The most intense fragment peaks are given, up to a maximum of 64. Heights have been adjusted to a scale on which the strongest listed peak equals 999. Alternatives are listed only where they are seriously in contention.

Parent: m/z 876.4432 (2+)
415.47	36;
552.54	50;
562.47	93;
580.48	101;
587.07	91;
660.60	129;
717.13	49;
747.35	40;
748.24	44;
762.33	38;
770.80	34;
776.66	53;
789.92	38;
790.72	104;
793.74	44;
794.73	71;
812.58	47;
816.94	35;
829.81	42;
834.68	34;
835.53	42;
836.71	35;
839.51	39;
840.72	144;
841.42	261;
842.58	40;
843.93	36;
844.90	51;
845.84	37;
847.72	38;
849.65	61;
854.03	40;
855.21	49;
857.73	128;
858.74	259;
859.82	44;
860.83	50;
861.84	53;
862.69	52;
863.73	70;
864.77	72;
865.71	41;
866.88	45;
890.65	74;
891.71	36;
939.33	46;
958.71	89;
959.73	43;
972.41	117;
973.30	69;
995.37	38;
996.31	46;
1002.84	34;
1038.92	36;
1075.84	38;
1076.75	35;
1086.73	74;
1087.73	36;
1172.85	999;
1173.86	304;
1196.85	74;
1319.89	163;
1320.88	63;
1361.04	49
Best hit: TAFLFPGQGAQELGMGK, probability 0.99
Chemical formula: C79H122N20O23S
Precursor error: +0.3 ppm
Share of listed intensity explained: 44%
Cleavages seen: 6 of 16
Neutral mass: 1750.872 Da
Fragment annotation:
890.65,y9
1075.84,y11
1172.85,y12
587.07,y12++
1319.89,y13
660.60,y13++
790.72,y15++
580.48,b5
1361.04,b13
415.47,b4-H2O
562.47,b5-H2O
552.54,a5
834.68,a8
1173.86,y12 isotope
1320.88,y13 isotope

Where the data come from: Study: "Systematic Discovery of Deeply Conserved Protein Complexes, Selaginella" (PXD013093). Derived from Selaginella moellendorffii. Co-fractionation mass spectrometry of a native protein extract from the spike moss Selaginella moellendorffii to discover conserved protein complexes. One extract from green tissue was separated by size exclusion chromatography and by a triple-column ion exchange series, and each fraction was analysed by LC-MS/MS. The sample: run type: fraction series; material: green tissue; extract: native protein extract, size exclusion chromatography; fraction: SEC fraction 20. The proteins were cleaved with trypsin. The instrument in this experiment was Orbitrap Fusion Lumos. Fragments were measured at unit resolution, so match them within 0.5 m/z.